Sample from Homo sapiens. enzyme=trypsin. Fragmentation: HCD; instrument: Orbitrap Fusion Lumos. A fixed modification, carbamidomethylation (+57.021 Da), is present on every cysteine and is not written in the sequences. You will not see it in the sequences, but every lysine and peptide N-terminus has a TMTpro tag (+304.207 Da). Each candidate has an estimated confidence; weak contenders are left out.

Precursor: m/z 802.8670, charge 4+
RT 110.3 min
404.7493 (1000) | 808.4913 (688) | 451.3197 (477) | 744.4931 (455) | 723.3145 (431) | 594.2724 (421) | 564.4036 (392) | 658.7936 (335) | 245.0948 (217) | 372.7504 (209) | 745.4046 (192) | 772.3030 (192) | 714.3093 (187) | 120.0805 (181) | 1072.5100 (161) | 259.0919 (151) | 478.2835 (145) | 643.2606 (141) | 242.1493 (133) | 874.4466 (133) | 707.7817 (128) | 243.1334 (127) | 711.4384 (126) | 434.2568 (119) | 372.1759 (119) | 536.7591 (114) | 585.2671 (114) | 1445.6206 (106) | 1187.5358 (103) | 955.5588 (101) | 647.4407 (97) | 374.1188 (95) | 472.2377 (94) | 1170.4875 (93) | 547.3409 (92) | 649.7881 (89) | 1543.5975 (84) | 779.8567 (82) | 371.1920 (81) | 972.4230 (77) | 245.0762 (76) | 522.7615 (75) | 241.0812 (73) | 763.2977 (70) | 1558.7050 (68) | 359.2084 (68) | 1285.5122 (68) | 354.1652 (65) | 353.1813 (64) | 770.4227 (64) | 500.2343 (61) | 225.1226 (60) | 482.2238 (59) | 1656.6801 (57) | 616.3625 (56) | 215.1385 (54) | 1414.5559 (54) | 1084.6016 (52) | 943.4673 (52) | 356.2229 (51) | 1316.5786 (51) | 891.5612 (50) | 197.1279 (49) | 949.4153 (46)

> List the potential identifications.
{"ELS[Phospho]EES[Phospho]EDEELQLEEFPM[Oxidation]LK": 0.99}

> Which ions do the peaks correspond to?
* 120.0805 = immonium F
* 215.1385 = EL-CO internal
* 225.1226 = EL-H2O internal
* 241.0812 = EE-H2O internal
* 242.1493 = LQ internal
* 243.1334 = EL internal
* 245.0762 = ED internal
* 245.0948 = PM[Oxidation] internal
* 259.0919 = EE internal
* 353.1813 = ELQ-H2O internal
* 354.1652 = EEL-H2O internal
* 356.2229 = y3^2
* 371.1920 = ELQ internal
* 372.1759 = EEL internal
* 372.7504 = y4-CH4SO^2
* 374.1188 = EDE internal
* 404.7493 = y4^2
* 434.2568 = b1
* 451.3197 = y1
* 478.2835 = y5^2
* 500.2343 = EELQ internal
* 547.3409 = b2
* 564.4036 = y2
* 616.3625 = b3-H3PO4
* 647.4407 = y3-CH4SO
* 711.4384 = y3
* 744.4931 = y4-CH4SO
* 745.4046 = b4-H3PO4
* 808.4913 = y4
* 874.4466 = b5-H3PO4
* 891.5612 = y5-CH4SO
* 955.5588 = y5
* 972.4230 = b5
* 1084.6016 = y6
* 1170.4875 = b7-H3PO4
* 1285.5122 = b8-H3PO4
* 1414.5559 = b9-H3PO4
* 1543.5975 = b10-H3PO4
* 1656.6801 = b11-H3PO4

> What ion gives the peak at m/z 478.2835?
Identity of m/z 478.2835: y5^2 - the last 5 residues (FPMLK), charge 2+.